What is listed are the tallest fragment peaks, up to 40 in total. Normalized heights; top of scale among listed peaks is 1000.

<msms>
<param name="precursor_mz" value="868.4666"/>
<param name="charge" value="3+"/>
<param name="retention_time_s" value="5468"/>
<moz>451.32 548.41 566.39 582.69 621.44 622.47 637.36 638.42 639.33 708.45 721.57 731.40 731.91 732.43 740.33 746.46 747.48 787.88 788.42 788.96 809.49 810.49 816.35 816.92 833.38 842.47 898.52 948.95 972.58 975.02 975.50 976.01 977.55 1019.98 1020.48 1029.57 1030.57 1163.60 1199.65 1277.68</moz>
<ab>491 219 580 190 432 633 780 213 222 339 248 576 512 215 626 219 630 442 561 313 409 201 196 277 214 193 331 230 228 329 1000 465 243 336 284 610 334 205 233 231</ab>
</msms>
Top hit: (tmtpro)-TVDDELWIQGIGYTAADK(tmtpro), 99%
Modifications: a TMTpro tag on the N-terminus and a TMTpro tag on K18
Chemical formula: C105[13C]14H185N23[15N]4O37
Calculated monoisotopic mass: 2602.3776 Da
Error: +0.2 ppm
Protein's organism: Streptomyces formicae
Measured neutral mass: 2602.378 Da
Residues the ladder does not order: T1-L6, I8-Q9
Fragment matches:
- 451.32: y1
- 548.41: y2-H2O
- 566.39: y2
- 637.36: y3
- 638.42: y3 iso1
- 708.45: y4
- 731.40: b10++
- 788.42: b11++
- 809.49: y5
- 810.49: y5 iso1
- 816.92: b12++
- 948.95: b14++
- 972.58: y6
- 975.02: b15-H2O++
- 977.55: b6
- 1019.98: b16++
- 1029.57: y7
- 1030.57: y7 iso1
- 1163.60: b7
- 1199.65: y9

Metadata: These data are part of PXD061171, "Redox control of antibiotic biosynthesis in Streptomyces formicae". The origin of the sample is Streptomyces formicae. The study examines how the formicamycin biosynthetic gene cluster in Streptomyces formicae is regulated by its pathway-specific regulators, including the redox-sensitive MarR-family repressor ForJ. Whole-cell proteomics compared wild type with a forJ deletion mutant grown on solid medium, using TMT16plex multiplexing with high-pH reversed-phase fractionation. Sample details: material: whole-cell biomass; medium: SFM agar; time: 5 days growth. Digestion of the proteins employed trypsin. Which instrument and fragmentation? Orbitrap Eclipse and CID. Low-resolution MS/MS; allow 0.5 m/z on fragment masses.